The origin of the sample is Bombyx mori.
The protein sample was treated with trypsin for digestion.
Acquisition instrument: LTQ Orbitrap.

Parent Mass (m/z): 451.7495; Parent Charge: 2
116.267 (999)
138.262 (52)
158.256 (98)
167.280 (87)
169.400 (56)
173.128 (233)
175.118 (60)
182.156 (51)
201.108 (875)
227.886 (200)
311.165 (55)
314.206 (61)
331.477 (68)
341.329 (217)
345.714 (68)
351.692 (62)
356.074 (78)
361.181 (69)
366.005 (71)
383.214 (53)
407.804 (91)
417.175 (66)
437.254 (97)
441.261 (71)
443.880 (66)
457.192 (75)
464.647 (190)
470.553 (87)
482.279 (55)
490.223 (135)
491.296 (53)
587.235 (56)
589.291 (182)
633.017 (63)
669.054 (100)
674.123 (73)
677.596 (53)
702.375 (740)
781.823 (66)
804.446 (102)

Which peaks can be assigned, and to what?
173.128 = a2; 175.118 = y1; 314.206 = b3; 351.692 = y6++; 361.181 = y3; 490.223 = y4; 589.291 = y5; 702.375 = y6

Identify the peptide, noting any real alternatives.
TVLVQ[Deamidated]GQ[Deamidated]R
Confidence: 99%

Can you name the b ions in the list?
b3.

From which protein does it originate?
Large ribosomal subunit protein eL18 (RpL18, Q5UAS1), residues 136 to 143.